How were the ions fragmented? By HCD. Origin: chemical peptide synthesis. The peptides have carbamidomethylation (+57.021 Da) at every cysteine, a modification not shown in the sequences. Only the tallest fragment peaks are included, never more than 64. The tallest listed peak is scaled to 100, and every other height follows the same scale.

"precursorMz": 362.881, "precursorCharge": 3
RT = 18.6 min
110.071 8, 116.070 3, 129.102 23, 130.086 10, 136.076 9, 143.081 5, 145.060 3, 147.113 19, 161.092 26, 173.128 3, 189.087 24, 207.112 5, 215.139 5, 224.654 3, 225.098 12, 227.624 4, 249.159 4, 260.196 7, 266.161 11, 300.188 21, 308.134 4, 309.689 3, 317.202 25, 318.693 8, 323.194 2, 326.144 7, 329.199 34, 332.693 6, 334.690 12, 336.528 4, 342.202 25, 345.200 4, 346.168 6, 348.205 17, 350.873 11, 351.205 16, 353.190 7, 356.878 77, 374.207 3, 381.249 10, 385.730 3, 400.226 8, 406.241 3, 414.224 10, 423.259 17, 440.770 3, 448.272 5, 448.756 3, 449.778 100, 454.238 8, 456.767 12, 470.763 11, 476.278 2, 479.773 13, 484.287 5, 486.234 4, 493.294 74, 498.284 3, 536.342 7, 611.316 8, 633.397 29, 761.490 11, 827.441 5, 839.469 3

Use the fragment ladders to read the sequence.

Charge 3+ and m/z 362.881 put the neutral mass of the precursor at 1085.621 Da.

y series, C-terminal end first, starting from the mass of water plus a proton (19.018):
y1 147.113: +128.095 = K
y2 260.196: +113.083 = L/I
y3 423.259: +163.063 = Y
y4 536.342: +113.083 = L/I
y5 633.397: +97.055 = P
y6 761.490: +128.093 = K
From the last y ion to the whole peptide (MH+): 325.14 = a gap, not read here

The b series is read from the N-terminus and starts from a proton (1.007):
b2 189.087: +188.080 = a gap consistent with G + M, or S + T
b3 326.144: +137.057 = H
b4 454.238: +128.094 = K
b ion 827.441: +373.203 = a gap, not read here
Delta mass, final b ion to full peptide (MH+ minus water): 241.18 = a gap consistent with K + L/I

Partial sequence: {188.080}HKPLYLK. L is written for L/I.

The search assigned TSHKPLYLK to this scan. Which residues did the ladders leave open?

The gap of 188.080 is TS, calculated 188.080.
Calculated mass 1085.623 Da; observed 1085.621 Da.

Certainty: 0.99
Ions assigned: 147.113 = y1, 260.196 = y2, 423.259 = y3, 536.342 = y4, 633.397 = y5, 317.202 = y5(2+), 761.490 = y6, 381.249 = y6(2+), 449.778 = y7(2+), 300.188 = y7(3+), 493.294 = y8(2+), 329.199 = y8(3+), 189.087 = b2, 326.144 = b3, 454.238 = b4, 227.624 = b4(2+), 332.693 = b6(2+), 827.441 = b7, 414.224 = b7(2+), 470.763 = b8(2+), 129.102 = y1-H2O, 130.086 = y1-NH3, 484.287 = y8-H2O(2+), 308.134 = b3-H2O, 161.092 = a2, 356.878 = p-H2O(3+), 225.098 = int. SH, 266.161 = int. HK, 353.190 = int. SHK, 374.207 = int. PLY, 110.071 = imm H, 136.076 = imm Y